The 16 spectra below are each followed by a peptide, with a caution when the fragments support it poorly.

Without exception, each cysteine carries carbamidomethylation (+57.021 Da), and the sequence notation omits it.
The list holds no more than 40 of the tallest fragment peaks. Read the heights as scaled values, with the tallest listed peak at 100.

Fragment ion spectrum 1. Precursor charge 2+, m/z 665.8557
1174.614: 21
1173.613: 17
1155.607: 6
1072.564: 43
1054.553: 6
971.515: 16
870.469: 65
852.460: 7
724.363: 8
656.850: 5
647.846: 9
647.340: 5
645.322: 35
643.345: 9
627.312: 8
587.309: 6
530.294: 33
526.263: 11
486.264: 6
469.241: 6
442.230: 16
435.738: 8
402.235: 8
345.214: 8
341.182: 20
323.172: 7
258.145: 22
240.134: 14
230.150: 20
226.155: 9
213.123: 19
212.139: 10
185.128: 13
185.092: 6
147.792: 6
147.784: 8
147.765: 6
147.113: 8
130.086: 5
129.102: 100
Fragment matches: none
Peptide call: no peptide assigned

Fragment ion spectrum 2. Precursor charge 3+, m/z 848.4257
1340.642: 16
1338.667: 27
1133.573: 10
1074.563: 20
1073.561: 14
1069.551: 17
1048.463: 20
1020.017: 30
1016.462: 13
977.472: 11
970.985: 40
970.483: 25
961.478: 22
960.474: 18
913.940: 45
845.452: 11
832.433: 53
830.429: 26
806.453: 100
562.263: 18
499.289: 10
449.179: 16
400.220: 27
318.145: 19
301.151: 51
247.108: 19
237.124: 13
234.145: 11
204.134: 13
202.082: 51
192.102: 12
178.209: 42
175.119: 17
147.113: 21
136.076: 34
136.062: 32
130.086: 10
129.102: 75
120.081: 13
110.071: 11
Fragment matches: none
Peptide call: not identified

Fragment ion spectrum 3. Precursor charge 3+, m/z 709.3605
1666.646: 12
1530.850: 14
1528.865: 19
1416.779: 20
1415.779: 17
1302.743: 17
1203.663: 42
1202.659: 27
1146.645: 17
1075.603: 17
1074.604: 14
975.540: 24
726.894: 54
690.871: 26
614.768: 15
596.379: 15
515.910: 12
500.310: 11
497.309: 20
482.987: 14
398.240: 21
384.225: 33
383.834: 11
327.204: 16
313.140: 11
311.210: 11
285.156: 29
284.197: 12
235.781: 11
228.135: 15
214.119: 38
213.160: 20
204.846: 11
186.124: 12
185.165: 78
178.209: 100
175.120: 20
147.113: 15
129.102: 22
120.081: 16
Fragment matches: none
Peptide call: no peptide assigned

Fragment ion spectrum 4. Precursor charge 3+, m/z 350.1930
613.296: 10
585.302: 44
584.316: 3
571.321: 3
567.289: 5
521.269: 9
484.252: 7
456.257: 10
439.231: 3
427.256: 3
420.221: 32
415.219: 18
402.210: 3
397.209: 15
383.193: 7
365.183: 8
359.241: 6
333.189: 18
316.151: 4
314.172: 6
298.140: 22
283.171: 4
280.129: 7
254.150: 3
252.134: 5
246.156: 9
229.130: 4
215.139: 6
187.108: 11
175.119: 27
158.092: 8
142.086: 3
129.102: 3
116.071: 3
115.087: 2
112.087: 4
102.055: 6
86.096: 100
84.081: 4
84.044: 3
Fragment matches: none
Peptide call: unassigned

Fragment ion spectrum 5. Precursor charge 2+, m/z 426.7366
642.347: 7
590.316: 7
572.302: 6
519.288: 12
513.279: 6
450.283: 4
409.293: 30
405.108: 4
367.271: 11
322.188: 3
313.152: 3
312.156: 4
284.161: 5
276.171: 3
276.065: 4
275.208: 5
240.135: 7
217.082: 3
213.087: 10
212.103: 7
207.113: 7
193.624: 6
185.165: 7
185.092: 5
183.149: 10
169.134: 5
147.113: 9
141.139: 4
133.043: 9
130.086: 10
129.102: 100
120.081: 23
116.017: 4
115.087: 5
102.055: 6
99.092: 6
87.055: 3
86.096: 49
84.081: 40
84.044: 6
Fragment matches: none
Peptide call: no peptide assigned

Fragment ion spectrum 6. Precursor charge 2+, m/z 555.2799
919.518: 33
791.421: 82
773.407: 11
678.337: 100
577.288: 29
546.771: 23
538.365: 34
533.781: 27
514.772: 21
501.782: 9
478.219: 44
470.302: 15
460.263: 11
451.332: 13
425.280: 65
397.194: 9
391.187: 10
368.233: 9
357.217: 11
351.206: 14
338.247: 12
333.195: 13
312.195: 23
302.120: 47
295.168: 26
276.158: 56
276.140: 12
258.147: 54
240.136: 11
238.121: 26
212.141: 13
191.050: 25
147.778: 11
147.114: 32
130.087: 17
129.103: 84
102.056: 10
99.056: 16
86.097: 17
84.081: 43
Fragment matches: 84.081 imm K-NH3 | 86.097 imm L/I | 102.056 imm E | 129.103 y_1-H2O | 130.087 y_1-NH3 | 147.114 y_1 | 258.147 y_2-H2O | 276.158 y_2 | 391.187 y_3 | 460.263 y_8 2+ | 478.219 y_4 | 577.288 y_5 | 678.337 y_6 | 773.407 y_7-H2O | 791.421 y_7 | 919.518 y_8
Peptide call: (ac)-M(ox)KLTVSDEK via the M+1 peak 0.90
Matched intensity: 57%
Cleavages seen: 8 of 8

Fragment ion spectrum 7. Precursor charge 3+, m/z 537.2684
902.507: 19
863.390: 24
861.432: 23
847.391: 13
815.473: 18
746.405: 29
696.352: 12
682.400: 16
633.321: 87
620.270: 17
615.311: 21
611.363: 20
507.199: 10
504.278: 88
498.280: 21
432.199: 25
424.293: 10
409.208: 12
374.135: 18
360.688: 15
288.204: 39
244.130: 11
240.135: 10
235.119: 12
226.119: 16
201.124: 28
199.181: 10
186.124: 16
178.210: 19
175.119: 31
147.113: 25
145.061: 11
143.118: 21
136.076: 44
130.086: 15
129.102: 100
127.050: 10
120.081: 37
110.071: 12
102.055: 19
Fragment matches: 102.055 imm E | 120.081 imm F | 175.119 y_1 | 226.119 b_2-H2O | 244.130 b_2 | 288.204 y_2 | 432.199 b_8 2+ | 504.278 y_4 | 615.311 y_5-H2O | 633.321 y_5 | 746.405 y_6 | 861.432 y_7 | 863.390 b_8
Peptide call: DKKN(deam)GGFDLESEIR via the M+1 peak 0.99
Matched intensity: 46%
Cleavages seen: 7 of 13

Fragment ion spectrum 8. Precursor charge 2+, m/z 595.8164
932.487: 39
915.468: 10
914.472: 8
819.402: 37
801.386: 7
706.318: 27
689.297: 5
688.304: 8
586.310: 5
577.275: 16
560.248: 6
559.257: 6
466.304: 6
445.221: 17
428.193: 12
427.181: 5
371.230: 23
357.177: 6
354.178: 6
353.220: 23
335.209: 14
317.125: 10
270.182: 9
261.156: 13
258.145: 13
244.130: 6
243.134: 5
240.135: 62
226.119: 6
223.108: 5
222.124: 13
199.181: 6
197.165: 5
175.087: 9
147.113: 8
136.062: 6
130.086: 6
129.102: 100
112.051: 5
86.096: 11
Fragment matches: 86.096 imm L/I | 129.102 y_1-H2O | 130.086 y_1-NH3 | 147.113 y_1 | 240.135 b_2-H2O | 243.134 internal LE | 244.130 y_2-NH3 | 258.145 b_2 | 261.156 y_2 | 317.125 internal NW(ox) | 353.220 b_3-H2O | 357.177 internal LEN | 371.230 b_3 | 445.221 y_3-H2O | 466.304 b_4-H2O | 559.257 y_4-H2O | 560.248 y_4-NH3 | 577.275 y_4 | 586.310 parent-H2O 2+ | 688.304 y_5-H2O | 689.297 y_5-NH3 | 706.318 y_5 | 801.386 y_6-H2O | 819.402 y_6 | 914.472 y_7-H2O | 915.468 y_7-NH3 | 932.487 y_7
Peptide call: EKLLENW(ox)NK via the M+1 peak 0.99
Matched intensity: 83%
Cleavages seen: 6 of 8

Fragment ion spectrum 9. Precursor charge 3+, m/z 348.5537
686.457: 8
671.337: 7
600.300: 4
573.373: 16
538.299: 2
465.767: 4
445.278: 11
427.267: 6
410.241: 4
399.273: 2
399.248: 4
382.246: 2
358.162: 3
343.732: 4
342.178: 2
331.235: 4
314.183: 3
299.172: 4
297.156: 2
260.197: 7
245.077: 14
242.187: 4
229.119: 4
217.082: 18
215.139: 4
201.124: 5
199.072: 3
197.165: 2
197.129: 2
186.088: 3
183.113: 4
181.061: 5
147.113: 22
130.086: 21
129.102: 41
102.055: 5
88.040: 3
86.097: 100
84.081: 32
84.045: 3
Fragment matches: none
Peptide call: unassigned

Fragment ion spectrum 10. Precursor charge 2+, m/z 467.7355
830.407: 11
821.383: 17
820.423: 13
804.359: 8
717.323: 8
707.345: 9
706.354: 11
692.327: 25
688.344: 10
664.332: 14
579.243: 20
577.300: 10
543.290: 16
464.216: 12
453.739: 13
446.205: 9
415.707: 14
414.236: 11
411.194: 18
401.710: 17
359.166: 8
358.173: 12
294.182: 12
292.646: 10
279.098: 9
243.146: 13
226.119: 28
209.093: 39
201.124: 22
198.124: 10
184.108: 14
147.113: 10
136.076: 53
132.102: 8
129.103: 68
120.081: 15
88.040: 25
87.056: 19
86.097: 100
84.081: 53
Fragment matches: none
Peptide call: none found

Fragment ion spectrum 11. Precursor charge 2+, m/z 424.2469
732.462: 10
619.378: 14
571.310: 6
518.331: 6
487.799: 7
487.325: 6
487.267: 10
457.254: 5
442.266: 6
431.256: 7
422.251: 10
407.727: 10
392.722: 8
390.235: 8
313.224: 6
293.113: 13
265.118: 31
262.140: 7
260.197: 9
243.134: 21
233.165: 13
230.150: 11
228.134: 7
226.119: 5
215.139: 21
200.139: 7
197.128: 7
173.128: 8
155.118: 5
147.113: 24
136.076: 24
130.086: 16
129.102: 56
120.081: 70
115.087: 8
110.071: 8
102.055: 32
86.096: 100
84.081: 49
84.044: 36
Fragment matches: 84.081 imm K-NH3 | 86.096 imm L/I | 129.102 y_1-H2O | 130.086 y_1-NH3 | 147.113 y_1 | 230.150 b_2 | 262.140 y_2 | 390.235 y_3
Peptide call: KTLN(deam)KN(deam)K 0.98
Matched intensity: 38%
Cleavages seen: 4 of 6

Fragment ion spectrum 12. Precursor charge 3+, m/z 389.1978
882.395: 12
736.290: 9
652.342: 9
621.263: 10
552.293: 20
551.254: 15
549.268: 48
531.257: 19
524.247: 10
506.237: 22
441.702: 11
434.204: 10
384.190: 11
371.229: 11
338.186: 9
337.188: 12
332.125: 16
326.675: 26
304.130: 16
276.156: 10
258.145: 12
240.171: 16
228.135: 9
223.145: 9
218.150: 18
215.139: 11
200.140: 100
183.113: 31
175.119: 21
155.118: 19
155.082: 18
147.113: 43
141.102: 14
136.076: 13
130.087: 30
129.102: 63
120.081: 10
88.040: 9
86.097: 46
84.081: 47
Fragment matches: 84.081 imm K-NH3 | 86.097 imm L/I | 88.040 imm D | 120.081 imm F | 129.102 y_1-H2O | 130.087 y_1-NH3 | 147.113 y_1 | 326.675 y_5 2+ | 371.229 a_3 | 384.190 y_6 2+ | 441.702 y_7 2+ | 506.237 internal DSRF | 652.342 y_5 | 882.395 y_7
Peptide call: (ac)-KLDDSRFDK 0.99
Matched intensity: 41%
Cleavages seen: 4 of 8

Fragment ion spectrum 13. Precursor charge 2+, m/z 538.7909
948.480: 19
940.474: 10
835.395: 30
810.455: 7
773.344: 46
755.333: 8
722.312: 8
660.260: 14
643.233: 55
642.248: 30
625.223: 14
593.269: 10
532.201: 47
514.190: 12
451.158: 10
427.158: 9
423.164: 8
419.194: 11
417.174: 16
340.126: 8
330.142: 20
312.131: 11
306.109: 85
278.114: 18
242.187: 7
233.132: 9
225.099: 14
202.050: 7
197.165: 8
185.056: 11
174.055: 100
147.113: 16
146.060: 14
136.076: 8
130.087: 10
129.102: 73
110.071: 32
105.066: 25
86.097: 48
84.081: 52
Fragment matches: none
Peptide call: unidentified

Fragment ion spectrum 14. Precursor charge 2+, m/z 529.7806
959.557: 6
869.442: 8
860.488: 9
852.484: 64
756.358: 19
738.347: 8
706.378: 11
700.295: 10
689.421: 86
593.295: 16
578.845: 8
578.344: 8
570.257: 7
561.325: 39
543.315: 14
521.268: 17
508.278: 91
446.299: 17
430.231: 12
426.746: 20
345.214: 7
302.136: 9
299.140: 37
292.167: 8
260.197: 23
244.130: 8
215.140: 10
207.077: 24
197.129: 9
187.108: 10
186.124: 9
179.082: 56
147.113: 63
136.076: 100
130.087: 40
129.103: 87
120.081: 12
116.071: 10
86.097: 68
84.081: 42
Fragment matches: 84.081 imm K-NH3 | 86.097 imm L/I | 129.103 y_1-H2O | 130.087 y_1-NH3 | 136.076 imm Y | 147.113 y_1 | 187.108 internal SV | 215.140 y_4-NH3 2+ | 244.130 internal KD | 260.197 y_2 | 292.167 internal YK | 302.136 internal DSV | 345.214 y_6 2+ | 426.746 y_7 2+ | 430.231 internal KDSV | 446.299 y_4 | 543.315 y_5-H2O | 561.325 y_5 | 689.421 y_6 | 852.484 y_7
Peptide call: (ac)-YYKDSVIK via the M+1 peak 0.90
Matched intensity: 66%
Cleavages seen: 6 of 7

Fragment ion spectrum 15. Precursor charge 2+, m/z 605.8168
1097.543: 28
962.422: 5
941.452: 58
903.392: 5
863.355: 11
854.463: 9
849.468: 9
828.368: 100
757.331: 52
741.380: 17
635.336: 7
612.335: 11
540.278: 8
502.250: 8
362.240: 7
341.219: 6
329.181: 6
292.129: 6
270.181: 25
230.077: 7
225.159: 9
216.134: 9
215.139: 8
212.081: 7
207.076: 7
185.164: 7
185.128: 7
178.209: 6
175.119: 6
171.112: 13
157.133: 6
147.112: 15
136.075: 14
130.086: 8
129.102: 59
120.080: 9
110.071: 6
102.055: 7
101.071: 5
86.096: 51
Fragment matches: none
Peptide call: no reliable match

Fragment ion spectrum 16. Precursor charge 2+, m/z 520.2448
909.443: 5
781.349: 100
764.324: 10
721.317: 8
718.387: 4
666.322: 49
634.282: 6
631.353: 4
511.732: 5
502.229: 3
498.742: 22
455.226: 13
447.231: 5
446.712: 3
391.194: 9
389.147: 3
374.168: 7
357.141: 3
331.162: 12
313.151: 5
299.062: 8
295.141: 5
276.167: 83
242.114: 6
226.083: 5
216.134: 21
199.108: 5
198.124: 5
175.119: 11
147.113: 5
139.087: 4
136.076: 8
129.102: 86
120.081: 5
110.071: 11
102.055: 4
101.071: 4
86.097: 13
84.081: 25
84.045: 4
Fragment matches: 84.045 imm Q-NH3 | 84.081 imm K-NH3 | 101.071 imm Q | 102.055 a_1 | 120.081 imm F | 175.119 y_1 | 276.167 y_2 | 374.168 y_3-NH3 | 391.194 y_3 | 446.712 y_7-NH3 2+ | 455.226 y_7 2+ | 502.229 b_4-H2O | 666.322 y_5 | 764.324 y_6-NH3 | 781.349 y_6 | 909.443 y_7
Peptide call: (ac)-SKDFQDTR via the M+1 peak 0.90
Matched intensity: 56%
Cleavages seen: 6 of 7

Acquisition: The analysed material came from Borreliella burgdorferi. Proteome resource for common Borrelia burgdorferi isolates, built from total proteome, secretome and membrane proteome datasets of laboratory and infective isolates grown under different conditions. These runs cover B31 in stationary phase, surface-biotinylated membrane proteome of B31-5A4, and a high pH fractionated total proteome of B31-5A4. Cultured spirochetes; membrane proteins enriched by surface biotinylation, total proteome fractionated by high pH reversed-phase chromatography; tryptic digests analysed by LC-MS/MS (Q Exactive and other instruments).